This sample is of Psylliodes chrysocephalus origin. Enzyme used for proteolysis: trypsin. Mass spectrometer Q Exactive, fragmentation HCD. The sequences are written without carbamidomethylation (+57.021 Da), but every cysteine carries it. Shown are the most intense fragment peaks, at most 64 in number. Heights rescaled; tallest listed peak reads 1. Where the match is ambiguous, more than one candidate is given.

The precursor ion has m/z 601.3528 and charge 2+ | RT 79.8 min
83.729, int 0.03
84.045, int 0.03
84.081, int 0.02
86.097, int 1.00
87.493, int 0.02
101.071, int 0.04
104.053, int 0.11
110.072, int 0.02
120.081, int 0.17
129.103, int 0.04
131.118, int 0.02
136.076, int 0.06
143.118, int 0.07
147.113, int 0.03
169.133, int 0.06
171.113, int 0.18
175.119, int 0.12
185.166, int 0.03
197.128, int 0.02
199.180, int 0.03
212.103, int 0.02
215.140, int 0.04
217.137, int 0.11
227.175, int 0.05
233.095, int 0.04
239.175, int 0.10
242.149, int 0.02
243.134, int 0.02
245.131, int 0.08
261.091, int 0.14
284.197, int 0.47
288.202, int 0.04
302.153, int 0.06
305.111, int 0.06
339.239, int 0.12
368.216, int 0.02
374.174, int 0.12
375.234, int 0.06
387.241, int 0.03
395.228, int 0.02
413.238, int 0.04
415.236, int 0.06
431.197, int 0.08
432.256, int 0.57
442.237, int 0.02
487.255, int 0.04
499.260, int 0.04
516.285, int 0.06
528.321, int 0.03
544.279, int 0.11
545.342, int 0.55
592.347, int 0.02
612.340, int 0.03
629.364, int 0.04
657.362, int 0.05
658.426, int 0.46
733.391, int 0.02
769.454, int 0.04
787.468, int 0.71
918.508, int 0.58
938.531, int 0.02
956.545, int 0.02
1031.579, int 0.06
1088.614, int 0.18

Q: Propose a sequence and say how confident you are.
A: LGLMEILGSLR
P(correct): 0.99
Could also be: nothing close

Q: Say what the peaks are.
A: 84.045 -> imm. E-H2O, 86.097 -> imm. L/I, 104.053 -> imm. M, 143.118 -> a2, 171.113 -> b2, 175.119 -> y1, 199.180 -> internal IL-CO, 215.140 -> internal EI-CO, 217.137 -> internal LM-CO, 227.175 -> internal IL, 233.095 -> internal ME-CO, 243.134 -> internal EI, 245.131 -> internal LM, 261.091 -> internal ME, 284.197 -> b3, 288.202 -> y2, 302.153 -> internal GLM, 374.174 -> internal LME, 375.234 -> y3, 387.241 -> a4, 413.238 -> internal EILG, 415.236 -> b4, 431.197 -> internal GLME, 432.256 -> y4, 487.255 -> internal LMEI, 516.285 -> a5, 544.279 -> b5, 545.342 -> y5, 592.347 -> prec-H2O 2+, 629.364 -> a6, 657.362 -> b6, 658.426 -> y6, 769.454 -> y7-H2O, 787.468 -> y7, 918.508 -> y8, 1088.614 -> y10

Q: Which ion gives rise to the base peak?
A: m/z 86.097 is imm. L/I: the immonium ion of leucine or isoleucine.

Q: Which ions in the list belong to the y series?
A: y1, y2, y3, y4, y5, y6, y7, y8 and y10.